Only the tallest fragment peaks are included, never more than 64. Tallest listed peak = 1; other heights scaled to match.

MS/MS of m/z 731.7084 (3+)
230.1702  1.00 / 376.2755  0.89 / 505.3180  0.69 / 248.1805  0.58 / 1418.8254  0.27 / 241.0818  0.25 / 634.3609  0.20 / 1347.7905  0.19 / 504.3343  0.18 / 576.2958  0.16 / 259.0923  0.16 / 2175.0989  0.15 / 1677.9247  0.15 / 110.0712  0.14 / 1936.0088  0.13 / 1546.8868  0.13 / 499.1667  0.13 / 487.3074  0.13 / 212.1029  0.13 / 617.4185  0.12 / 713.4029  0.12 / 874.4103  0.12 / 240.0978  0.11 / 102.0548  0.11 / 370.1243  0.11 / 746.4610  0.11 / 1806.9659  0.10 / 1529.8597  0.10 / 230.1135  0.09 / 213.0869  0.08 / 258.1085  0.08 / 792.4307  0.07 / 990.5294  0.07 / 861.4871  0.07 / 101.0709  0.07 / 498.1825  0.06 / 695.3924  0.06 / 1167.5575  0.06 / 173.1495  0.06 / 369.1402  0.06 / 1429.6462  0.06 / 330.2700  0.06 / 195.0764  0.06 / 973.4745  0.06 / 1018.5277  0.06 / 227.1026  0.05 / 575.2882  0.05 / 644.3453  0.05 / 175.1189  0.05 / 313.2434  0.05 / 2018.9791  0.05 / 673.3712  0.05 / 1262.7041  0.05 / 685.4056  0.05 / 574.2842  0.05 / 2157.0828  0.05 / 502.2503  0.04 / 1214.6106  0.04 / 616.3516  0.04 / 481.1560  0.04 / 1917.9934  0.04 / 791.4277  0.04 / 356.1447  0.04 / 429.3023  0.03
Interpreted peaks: tag ion 230.1702 | y1 376.2755 | y8 1418.8254 | b2-NH3 241.0818 | y7 1347.7905 | y2 504.3343 | int EE 259.0923 | y10 1677.9247 | y12 1936.0088 | y9 1546.8868 | b4-NH3 499.1667 | y2-NH3 487.3074 | y3 617.4185 | b2-H2O 240.0978 | immonium E 102.0548 | b3-NH3 370.1243 | y4 746.4610 | y11 1806.9659 | y9-NH3 1529.8597 | a2 230.1135 | b2 258.1085 | y6 990.5294 | y5 861.4871 | a1 101.0709 | b4-H2O 498.1825 | b3-H2O 369.1402 | b10-H2O 1429.6462 | int AK[TMT6plex]ED 673.3712 | y12-H2O 1917.9934 | int AK[TMT6plex] 429.3023
Best candidate: QEEEMQAK[TMT6plex]EDELQK[TMT6plex]
Estimated probability: 0.99
Calculated mass: 2192.1037 Da; Mass error: -0.1 ppm; Bonds covered: 12 of 13; From protein: Myosin-11 (MYH11, P35749); Position in protein: 850-863; Residues whose order the peaks leave open: Q1-E2

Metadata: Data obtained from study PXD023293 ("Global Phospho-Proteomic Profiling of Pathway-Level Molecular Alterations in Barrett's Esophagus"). The sample originates from Homo sapiens. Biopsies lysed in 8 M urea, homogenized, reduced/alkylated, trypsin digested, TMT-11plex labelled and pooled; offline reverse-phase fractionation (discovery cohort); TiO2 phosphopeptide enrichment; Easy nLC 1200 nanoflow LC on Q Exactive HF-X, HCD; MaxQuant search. Sample conditions: material: esophageal biopsy; multiplexed: Barrett's esophagus, paired adjacent normal and non-Barrett's control biopsies. The digesting enzyme was trypsin. Source instrument: Q Exactive HF-X. Fragment peaks have been charge-reduced to 1+ wherever their charge could be determined.